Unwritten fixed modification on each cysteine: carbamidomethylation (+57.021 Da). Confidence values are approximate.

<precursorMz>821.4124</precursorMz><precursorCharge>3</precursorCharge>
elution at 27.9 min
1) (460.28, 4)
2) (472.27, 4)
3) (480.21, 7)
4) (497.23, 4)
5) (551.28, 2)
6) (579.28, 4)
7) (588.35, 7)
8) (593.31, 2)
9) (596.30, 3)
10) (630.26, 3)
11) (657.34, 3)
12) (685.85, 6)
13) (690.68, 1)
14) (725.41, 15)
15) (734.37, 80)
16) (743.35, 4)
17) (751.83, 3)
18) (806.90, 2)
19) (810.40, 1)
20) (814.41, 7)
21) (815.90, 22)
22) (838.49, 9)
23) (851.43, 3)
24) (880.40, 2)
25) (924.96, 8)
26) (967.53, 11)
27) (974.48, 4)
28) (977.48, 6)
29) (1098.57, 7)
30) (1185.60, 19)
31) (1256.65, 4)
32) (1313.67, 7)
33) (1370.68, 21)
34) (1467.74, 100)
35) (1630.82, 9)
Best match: QGVETVFAYPGGASMEIHQALTR 0.99
Modifications: none | Calculated mass: 2461.2060 Da | Precursor error: +3.8 ppm | Explained intensity: 91% | Observed mass: 2461.215 Da | Order taken from the database: Q1-T5, A20-R23
Explained peaks:
ion	m/z
y4	460.28
y5	588.35
y6	725.41
y7	838.49
y8	967.53
y9	1098.57
y10	1185.60
y10++	593.31
y11	1256.65
y12	1313.67
y12++	657.34
y13	1370.68
y13++	685.85
y14	1467.74
y14++	734.37
y15	1630.82
y15++	815.90
y16++	851.43
y17++	924.96
y18++	974.48
y15-H2O++	806.90
b6-H2O	596.30
b8-H2O	814.41
b9-H2O	977.48

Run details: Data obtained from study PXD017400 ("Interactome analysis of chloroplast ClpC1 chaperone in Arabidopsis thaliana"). The specimen is from Arabidopsis thaliana. The sample: material: rosette leaf, StrepTactin affinity eluate. Proteins were cut into peptides with trypsin. The mass spectrometer used for acquisition was Q Exactive.